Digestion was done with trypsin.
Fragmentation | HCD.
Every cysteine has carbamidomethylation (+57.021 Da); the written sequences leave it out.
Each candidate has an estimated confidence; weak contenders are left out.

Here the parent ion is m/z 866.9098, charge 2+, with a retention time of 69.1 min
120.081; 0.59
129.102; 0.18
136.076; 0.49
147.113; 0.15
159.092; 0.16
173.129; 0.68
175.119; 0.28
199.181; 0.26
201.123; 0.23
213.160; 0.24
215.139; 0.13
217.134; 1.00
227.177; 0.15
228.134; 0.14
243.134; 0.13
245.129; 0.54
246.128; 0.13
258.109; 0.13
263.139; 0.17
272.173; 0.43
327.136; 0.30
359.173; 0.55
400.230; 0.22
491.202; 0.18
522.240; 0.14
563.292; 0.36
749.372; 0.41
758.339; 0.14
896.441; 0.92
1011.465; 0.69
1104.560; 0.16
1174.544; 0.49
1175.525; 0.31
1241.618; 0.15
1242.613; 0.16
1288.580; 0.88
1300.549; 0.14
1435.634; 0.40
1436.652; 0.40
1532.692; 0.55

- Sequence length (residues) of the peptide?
  Length: 13 residues.

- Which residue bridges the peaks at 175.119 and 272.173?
  Spacing 97.054 -> proline (P), residue mass 97.053.

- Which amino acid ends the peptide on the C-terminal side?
  Arginine (R).

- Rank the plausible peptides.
  - TVPFNYDFWYQPR, probability 99%

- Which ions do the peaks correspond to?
  217.134: internal PF-CO
896.441: y6
1288.580: y9
1011.465: y7
173.129: a2
120.081: Imm-F
1532.692: y11
359.173: internal PFN
245.129: internal PF
136.076: Imm-Y
1174.544: y8
272.173: y2
749.372: y5
1435.634: y10
563.292: y4
175.119: y1
201.123: b2
400.230: y3
159.092: Imm-W
758.339: y11-NH3²⁺

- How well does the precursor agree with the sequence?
  The theoretical m/z is 866.9095, which gives an error of +0.3 ppm.

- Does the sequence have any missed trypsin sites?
  No missed cleavages.

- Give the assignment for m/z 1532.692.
  The ion at m/z 1532.692 is y11, corresponding to the last 11 residues (PFNYDFWYQPR), charge 1+.